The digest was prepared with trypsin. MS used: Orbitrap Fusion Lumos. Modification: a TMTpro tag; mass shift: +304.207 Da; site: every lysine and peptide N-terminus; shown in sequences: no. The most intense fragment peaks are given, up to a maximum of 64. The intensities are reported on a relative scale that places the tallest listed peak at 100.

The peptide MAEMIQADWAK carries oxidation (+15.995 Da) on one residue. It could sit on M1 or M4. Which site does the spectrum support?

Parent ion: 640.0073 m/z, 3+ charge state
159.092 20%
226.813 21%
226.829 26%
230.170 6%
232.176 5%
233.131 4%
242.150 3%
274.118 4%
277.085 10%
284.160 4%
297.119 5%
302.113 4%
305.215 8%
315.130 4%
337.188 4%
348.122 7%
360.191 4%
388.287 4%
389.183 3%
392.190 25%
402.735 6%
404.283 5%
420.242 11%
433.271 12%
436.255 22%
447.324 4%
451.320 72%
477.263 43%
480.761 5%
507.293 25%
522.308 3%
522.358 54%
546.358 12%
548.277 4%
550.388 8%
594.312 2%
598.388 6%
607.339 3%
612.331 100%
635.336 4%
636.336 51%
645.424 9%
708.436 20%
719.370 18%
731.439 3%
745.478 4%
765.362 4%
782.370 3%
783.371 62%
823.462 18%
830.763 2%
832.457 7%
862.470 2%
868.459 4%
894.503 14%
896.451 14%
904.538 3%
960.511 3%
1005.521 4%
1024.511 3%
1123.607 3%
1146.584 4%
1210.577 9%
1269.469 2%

The modification must be on M4, not on M1, to fit b1 at 436.255, b2 at 507.293 and b3 at 636.336. With the modification at M4, the peptide reads MAEM(+15.99)IQADWAK.

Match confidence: 0.99
Fragment annotation:
y1 451.320
b4 783.371
y2 522.358
b3 636.336
b2 507.293
b1 436.255
y3 708.436
imm. W 159.092
y4 823.462
b4-CH4SO 719.370
b5 896.451
y5 894.503
internal-EM(+15.99) 277.085
b8 1210.577
intact tag 305.215
b5-CH4SO 832.457
internal-AEM(+15.99) 348.122
internal-QAD 315.130
internal-DW 302.113
b4-H2O 765.362
b8-CH4SO 1146.584
internal-DW-CO 274.118
a5 868.459
internal-IQ 242.150
internal-M(+15.99)IQ 389.183
b6 1024.511
b6-CH4SO 960.511